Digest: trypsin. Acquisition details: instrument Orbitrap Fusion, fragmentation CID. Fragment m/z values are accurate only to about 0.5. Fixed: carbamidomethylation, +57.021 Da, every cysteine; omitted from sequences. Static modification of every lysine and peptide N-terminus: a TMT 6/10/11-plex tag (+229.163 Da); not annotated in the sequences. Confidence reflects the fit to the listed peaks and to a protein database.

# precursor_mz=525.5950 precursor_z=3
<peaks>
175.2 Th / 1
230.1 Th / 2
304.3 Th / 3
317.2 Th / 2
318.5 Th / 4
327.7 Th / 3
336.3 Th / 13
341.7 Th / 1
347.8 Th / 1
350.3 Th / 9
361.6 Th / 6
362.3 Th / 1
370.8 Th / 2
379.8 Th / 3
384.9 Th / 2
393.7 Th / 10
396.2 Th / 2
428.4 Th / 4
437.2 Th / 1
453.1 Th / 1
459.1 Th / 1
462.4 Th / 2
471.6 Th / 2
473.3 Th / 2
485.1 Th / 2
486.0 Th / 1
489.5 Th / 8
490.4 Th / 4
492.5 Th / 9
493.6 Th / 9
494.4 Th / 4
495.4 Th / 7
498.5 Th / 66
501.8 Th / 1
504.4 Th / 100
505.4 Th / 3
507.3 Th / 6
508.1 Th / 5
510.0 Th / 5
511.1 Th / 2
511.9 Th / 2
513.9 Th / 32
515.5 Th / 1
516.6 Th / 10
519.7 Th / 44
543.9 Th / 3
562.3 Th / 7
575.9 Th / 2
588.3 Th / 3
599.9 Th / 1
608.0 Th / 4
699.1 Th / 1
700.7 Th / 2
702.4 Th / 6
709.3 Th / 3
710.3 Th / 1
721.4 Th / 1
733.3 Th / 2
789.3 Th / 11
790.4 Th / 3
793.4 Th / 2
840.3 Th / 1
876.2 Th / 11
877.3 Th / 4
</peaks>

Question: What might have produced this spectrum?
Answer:
* M(ox)GQHSSNVQWR (99%)

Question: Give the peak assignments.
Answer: 350.3: b4++ | 393.7: b5++ | 489.5: y3 | 498.5: y8-H2O++ | 507.3: y8++ | 519.7: p-H2O+++ | 543.9: b8++ | 562.3: b3 | 588.3: y4 | 608.0: b9++ | 702.4: y5 | 789.3: y6 | 790.4: y6 13C | 876.2: y7 | 877.3: y7 13C

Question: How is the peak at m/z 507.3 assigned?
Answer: Ion y8++ is the peak at m/z 507.3: the last 8 residues (HSSNVQWR), charge 2+.

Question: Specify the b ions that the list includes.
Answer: b3, b4, b5, b8 and b9.

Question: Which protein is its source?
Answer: E3 SUMO-protein ligase RanBP2 (RANBP2, P49792), residues 300 to 310.